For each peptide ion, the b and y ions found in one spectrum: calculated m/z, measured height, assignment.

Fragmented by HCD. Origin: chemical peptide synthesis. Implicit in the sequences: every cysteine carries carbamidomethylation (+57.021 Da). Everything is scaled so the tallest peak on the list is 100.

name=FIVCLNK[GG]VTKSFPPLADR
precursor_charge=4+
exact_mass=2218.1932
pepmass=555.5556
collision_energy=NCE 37
peak_mz|abundance|annotation
175.119|27|y1
261.160|32|b2
286.164|13|y5++
290.146|3|y2
334.690|29|y6++
360.228|5|b3
361.183|25|y3
474.267|26|y4
495.265|1|b7++
515.788|2|y9++
520.259|3|b4
571.320|100|y5
615.846|2|y11++
620.346|2|b15+++
633.343|2|b5
668.373|63|y6
736.915|4|y12++
747.386|1|b6
793.936|6|y13++
815.441|11|y7
850.478|9|y14++
902.473|24|y8
930.493|9|y15++
1030.568|5|y9
1131.616|12|y10
1230.684|6|y11
//

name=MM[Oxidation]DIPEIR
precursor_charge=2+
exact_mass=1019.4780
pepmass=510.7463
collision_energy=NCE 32
peak_mz|abundance|annotation
175.119|12|y1
257.653|3|y4++
279.083|18|b2
288.203|30|y2
394.110|37|b3
417.246|3|y3
445.226|4|y7++
507.194|4|b4
514.298|100|y4
627.382|30|y5
742.409|70|y6
889.445|12|y7
//

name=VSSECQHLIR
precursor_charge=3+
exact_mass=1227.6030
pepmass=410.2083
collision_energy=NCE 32
peak_mz|abundance|annotation
175.119|83|y1
187.108|19|b2
269.677|12|y4++
288.203|58|y2
333.706|3|y5++
401.287|64|y3
413.721|48|y6++
478.243|16|y7++
521.759|50|y8++
538.346|100|y4
565.275|42|y9++
666.405|63|y5
826.435|84|y6
955.478|32|y7
1042.510|2|y8
//